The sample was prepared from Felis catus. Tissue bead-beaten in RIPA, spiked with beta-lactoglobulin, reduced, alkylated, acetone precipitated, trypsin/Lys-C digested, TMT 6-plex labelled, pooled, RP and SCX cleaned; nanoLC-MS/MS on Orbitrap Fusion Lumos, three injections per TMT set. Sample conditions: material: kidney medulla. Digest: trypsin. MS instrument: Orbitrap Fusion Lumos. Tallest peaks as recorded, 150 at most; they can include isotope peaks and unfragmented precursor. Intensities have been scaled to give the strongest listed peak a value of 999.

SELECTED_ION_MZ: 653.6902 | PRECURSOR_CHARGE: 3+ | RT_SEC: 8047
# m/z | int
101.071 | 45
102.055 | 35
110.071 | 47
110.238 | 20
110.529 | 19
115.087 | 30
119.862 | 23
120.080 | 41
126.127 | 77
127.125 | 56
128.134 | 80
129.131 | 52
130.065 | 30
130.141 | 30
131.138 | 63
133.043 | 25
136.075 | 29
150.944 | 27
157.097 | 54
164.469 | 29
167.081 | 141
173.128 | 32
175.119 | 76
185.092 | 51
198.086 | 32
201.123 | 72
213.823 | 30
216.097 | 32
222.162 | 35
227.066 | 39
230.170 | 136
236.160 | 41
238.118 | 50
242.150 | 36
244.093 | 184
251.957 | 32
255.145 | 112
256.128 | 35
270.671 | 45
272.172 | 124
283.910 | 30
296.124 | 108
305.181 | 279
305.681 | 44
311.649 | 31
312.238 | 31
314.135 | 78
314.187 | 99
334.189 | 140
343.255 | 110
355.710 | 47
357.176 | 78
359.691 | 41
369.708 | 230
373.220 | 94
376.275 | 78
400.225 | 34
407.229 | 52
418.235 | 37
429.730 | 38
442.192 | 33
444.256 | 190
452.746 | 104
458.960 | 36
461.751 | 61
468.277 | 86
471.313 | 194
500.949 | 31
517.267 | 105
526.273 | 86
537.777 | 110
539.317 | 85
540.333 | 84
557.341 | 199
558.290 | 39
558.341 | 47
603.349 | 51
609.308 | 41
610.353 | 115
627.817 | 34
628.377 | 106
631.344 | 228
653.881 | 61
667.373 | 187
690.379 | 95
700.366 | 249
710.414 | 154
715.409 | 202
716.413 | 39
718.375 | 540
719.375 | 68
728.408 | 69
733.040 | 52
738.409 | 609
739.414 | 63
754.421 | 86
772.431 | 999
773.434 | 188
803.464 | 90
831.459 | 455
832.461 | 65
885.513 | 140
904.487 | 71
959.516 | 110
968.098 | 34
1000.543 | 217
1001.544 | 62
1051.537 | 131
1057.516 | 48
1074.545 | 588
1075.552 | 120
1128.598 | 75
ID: (+229.16)-IQC(+57.02)SLQDIGSALATPR - secure
Modifications: a TMT 6/10/11-plex tag on the N-terminus and carbamidomethylation on C3 | Elemental formula: C80[13C]4H144N23[15N]O27S | Theoretical neutral mass: 1958.0458 Da | Explained intensity: 60% | Bonds covered: 15 of 15 | Protein match: Cobalamin adenosyltransferase-like domain-containing protein (MMAB, A0ABI8AGD9) | Protein positions: 111-126 | Neutral mass: 1958.049 Da | Residues the ladder does not order: none
Assigned peaks:
immonium Q	101.07
reporter ion	126.13
reporter ion	127.13
reporter ion	128.13
reporter ion	129.13
reporter ion	130.14
reporter ion	131.14
immonium C(cam)	133.04
int(SL-CO)	173.13
y1	175.12
int(GSA-H2O)	198.09
int(SL)	201.12
int(GSA)	216.10
whole tag	230.17
int(LQ)	242.15
int(QD)	244.09
y2-NH3	255.15
y2	272.17
b1	343.26
int(LQD)	357.18
y3	373.22
y4	444.26
b2	471.31
y5	557.34
y5 iso1	558.34
a3	603.35
y6	628.38
b3	631.34
a4	690.38
b4-H2O	700.37
y7	715.41
y7 iso1	716.41
b4	718.38
b4 iso1	719.38
y8-H2O	754.42
y8	772.43
y8 iso1	773.43
a5	803.46
b5	831.46
b5 iso1	832.46
y9	885.51
b6	959.52
y10	1000.54
y10 iso1	1001.54
b7-NH3	1057.52
b7	1074.55
b7 iso1	1075.55
y11	1128.60